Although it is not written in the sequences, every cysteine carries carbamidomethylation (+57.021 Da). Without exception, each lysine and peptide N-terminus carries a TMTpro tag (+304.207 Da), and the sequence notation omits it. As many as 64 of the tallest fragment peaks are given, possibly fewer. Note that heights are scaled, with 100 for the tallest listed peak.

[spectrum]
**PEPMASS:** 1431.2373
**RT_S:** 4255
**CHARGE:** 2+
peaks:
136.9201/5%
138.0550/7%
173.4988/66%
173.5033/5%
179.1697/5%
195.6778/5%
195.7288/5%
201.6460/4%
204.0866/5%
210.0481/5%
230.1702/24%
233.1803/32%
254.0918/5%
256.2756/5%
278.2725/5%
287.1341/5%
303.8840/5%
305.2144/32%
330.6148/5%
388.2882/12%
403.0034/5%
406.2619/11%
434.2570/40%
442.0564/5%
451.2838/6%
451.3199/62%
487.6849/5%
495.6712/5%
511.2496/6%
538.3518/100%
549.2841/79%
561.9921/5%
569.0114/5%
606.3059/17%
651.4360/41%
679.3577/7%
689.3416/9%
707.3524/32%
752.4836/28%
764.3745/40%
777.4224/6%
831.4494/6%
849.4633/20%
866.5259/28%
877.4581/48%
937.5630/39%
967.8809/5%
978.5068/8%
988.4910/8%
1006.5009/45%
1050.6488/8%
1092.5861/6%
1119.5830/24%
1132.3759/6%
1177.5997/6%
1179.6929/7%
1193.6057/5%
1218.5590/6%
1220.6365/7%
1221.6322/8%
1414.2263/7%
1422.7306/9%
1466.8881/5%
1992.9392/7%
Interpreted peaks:
- 287.13: int(ANT)
- 305.21: cleaved tag
- 406.26: a1
- 434.26: b1
- 451.32: y1
- 538.35: y2
- 549.28: b2
- 606.31: b3
- 651.44: y3
- 679.36: a4
- 689.34: b4-18
- 707.35: b4
- 752.48: y4
- 764.37: b5
- 849.46: a6
- 866.53: y5
- 877.46: b6
- 937.56: y6
- 978.51: a7
- 988.49: b7-18
- 1006.50: b7
- 1050.65: y7
- 1119.58: b8
- 1179.69: y8
- 1220.64: b9
- 1221.63: b9 13C
- 1422.73: p-17(2+)
Interpretation: EDGTGIELTGTGSCEIANTLSK
Assignment confidence: near certain, 99%
Also possible: none found
PTMs: only the fixed ones; Elemental formula: C107[13C]14H203N27[15N]4O45S; Precursor mass error: -0.7 ppm; Explained intensity: 71%; Backbone bonds with an ion: 17 of 21; Order not shown by the fragments: G10-C14

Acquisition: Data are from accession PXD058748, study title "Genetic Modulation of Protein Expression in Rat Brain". The sample comes from Rattus norvegicus. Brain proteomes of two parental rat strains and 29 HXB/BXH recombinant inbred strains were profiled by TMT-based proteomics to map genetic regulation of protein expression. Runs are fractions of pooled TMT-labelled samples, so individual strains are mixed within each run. The sample was digested using trypsin. Fragmentation: HCD; instrument: Orbitrap Fusion.